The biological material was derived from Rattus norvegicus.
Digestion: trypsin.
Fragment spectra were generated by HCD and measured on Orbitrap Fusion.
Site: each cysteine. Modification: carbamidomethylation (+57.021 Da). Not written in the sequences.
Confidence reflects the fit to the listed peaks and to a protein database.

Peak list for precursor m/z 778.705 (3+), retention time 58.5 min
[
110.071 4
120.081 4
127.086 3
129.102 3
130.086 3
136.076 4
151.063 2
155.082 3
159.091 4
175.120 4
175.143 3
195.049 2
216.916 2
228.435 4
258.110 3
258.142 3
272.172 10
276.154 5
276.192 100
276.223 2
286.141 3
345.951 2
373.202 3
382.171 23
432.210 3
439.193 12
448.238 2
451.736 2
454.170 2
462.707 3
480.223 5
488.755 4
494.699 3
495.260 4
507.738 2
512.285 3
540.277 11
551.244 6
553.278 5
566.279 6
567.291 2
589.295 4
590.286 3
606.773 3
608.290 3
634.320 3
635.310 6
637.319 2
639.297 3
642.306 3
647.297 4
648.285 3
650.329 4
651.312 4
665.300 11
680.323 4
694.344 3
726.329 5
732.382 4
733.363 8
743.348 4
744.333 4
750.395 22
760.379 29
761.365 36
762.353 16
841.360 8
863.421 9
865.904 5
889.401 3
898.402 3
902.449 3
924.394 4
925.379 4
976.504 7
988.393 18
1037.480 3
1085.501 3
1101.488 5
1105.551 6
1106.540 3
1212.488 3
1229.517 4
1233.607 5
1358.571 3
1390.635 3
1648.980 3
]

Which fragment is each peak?
y2 +EK at 276.15, y5 +DTF at 639.30, y6 +S at 726.33, y7 +D at 841.36, y8 +M[Oxidation] at 988.39, y8²⁺ at 494.70, y9 +I at 1101.49, y9²⁺ at 551.24, y10 +Q at 1229.52, y11 +E at 1358.57, b5 at 540.28, b6 +P at 637.32, b8 +PE at 863.42, b8²⁺ at 432.21, b9 +L at 976.50, b9²⁺ at 488.76, b10 +E at 1105.55, b10²⁺ at 553.28, b11 +Q at 1233.61, y1-H2O at 129.10, y1-NH3 at 130.09, y2-H2O at 258.14, y8-CH4SO at 924.39, y9-CH4SO at 1037.48, y10-NH3 at 1212.49, y15-NH3²⁺ at 889.40, b3-H2O at 286.14, b19-H2O²⁺ at 1085.50, a5 at 512.29, int(PPELE) at 566.28, imm H at 110.07, imm F at 120.08

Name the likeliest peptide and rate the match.
TTTHVPPELEQIM[Oxidation]DSDTFEK
How sure: 0.90